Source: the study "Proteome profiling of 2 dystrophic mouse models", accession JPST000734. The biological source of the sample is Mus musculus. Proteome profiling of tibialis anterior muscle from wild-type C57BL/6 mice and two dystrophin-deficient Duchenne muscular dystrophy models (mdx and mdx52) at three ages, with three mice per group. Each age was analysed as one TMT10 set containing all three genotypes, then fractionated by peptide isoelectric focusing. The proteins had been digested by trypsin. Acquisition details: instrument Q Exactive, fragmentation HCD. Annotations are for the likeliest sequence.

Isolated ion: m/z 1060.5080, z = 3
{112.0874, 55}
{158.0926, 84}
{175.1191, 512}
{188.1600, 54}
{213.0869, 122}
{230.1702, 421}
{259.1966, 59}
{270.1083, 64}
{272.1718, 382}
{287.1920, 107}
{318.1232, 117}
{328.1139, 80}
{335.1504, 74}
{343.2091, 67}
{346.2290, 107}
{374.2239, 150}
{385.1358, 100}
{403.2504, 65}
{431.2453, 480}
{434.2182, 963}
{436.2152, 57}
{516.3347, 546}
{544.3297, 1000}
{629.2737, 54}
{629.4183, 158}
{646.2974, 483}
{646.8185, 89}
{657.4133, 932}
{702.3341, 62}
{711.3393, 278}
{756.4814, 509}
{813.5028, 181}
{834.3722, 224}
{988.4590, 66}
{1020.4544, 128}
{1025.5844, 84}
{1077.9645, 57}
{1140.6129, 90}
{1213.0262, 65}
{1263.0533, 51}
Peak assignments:
| m/z | ion |
|---|---|
| 112.0874 | R-17 immonium |
| 158.0926 | y1-17 |
| 175.1191 | y1 |
| 213.0869 | int. PD |
| 230.1702 | tag ion |
| 259.1966 | a1 |
| 270.1083 | int. GPD |
| 287.1920 | b1 |
| 318.1232 | y2-17 |
| 328.1139 | int. PDD |
| 335.1504 | y2 |
| 346.2290 | a2 |
| 374.2239 | b2 |
| 385.1358 | int. GPDD |
| 403.2504 | a3 |
| 431.2453 | b3 |
| 434.2182 | y3 |
| 516.3347 | a4 |
| 544.3297 | b4 |
| 629.2737 | y5-17 |
| 629.4183 | a5 |
| 646.2974 | y5 |
| 646.8185 | y8^2 |
| 657.4133 | b5 |
| 702.3341 | y9-18^2 |
| 711.3393 | y9^2 |
| 756.4814 | b6 |
| 813.5028 | b7 |
| 834.3722 | y11^2 |
| 1020.4544 | y15^2 |
| 1025.5844 | b9 |
| 1077.9645 | y16^2 |
| 1140.6129 | b10 |
Candidates, best first: {"(+229.16)-GSGIIVGPDDSAVDMDEC(+57.02)K(+229.16)EPDVC(+57.02)R": 0.99}
Modifications: a TMT 6/10/11-plex tag on the N-terminus, carbamidomethylation on C18, a TMT 6/10/11-plex tag on K19 and carbamidomethylation on C24
Chemical formula: C125[13C]8H217N33[15N]2O48S3
Calculated monoisotopic mass: 3178.4986 Da
Precursor mass error: +1.1 ppm
Share of listed intensity explained: 92%
Protein's organism: Mus musculus
Neutral mass: 3178.502 Da
Cleavage: one end was not made by the enzyme
Residues whose order the peaks leave open: P8-D9, S11-D14, M15-D16, C18-E20, P21-D22